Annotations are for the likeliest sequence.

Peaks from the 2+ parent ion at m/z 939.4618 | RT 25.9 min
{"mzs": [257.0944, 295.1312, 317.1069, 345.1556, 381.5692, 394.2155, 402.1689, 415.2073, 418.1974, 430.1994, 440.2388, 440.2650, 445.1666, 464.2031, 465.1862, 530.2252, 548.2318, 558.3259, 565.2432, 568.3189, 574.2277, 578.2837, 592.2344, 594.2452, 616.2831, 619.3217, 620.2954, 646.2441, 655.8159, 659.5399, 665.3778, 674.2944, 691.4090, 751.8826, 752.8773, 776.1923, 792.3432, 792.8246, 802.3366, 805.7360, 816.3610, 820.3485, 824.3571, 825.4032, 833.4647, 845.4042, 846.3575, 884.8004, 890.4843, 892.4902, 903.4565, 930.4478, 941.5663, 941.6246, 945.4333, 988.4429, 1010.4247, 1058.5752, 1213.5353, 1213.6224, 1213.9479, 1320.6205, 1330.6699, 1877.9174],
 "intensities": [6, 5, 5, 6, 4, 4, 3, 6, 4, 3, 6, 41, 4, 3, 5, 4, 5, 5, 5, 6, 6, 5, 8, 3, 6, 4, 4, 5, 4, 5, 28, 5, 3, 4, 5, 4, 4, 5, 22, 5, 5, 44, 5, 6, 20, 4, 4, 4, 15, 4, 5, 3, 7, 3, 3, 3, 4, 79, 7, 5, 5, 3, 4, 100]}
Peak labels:
precursor	1877.9174
y11	1058.5752
b8	820.3485
y4	440.2650
y6	665.3778
b8-H2O	802.3366
y8	833.4647
y9	890.4843
b13	1213.5353
y17²⁺	825.4032
y5	568.3189
b5	548.2318
int. GDGS	317.1069
y14	1330.6699
b5-H2O	530.2252
y16²⁺	751.8826
precursor-H2O²⁺	930.4478
b10	988.4429
Likeliest peptide: EVFGDGSQPAGPAPQPPAR (prob. 0.99)
PTMs: none; Molecular formula: C82H124N24O27; Calculated monoisotopic mass: 1876.9068 Da; Error: +1.2 ppm; Explained intensity: 65%; Bond coverage: 9 of 18; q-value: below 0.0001; Taxon: Brucella abortus

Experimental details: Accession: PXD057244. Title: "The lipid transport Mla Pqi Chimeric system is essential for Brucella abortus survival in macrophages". Sample: Brucella abortus. Recorded for this sample: material: cell lysate; extract: Strep-tag affinity pull-down of MpcA (MagStrep XT beads). Cleavage enzyme: trypsin. Acquisition was done on timsTOF Pro.